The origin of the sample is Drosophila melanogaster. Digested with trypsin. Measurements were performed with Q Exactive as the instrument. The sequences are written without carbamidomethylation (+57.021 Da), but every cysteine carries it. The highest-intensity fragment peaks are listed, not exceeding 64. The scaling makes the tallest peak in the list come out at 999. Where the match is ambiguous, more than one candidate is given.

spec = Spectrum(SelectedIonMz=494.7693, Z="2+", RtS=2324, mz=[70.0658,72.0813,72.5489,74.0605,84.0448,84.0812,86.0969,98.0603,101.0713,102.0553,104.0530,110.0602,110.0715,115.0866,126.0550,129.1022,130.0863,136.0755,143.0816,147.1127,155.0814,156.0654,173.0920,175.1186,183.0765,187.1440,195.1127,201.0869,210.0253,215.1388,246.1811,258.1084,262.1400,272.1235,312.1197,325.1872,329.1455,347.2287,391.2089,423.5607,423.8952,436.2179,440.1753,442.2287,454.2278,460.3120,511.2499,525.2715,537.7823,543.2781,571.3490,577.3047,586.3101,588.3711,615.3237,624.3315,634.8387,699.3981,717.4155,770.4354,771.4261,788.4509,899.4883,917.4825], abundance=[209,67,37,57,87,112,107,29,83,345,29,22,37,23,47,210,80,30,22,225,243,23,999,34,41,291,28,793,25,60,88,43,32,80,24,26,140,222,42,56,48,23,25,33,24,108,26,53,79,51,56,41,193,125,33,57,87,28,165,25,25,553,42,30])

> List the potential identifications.
AEAEQITVK
Match confidence: 99%

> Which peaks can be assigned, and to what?
173.09 a2+, 201.09 b2+, 788.45 y7+, 102.06 imm. E, 187.14 internal IT-CO, 147.11 y1+, 347.23 y3+, 129.10 y1-H2O+, 717.42 y6+, 329.15 internal AEQ, 588.37 y5+, 84.08 imm. K-NH3, 460.31 y4+, 86.10 imm. L/I, 246.18 y2+, 84.04 imm. E-H2O, 101.07 imm. Q, 272.12 b3+, 130.09 y1-NH3+, 72.08 imm. V, 215.14 internal IT, 74.06 imm. T, 571.35 y5-NH3+, 258.11 internal EQ, 899.49 y8-H2O+, 183.08 b2-H2O+, 442.23 internal AEQI, 699.40 y6-H2O+, 770.44 y7-H2O+, 771.43 y7-NH3+

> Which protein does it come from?
Cytochrome c1, heme protein, mitochondrial (Cyt-c1, Q9VRL0), residues 128 to 136.

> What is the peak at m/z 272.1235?
The annotation at m/z 272.1235 is b3+, which stands for the first 3 residues (AEA), charge 1+.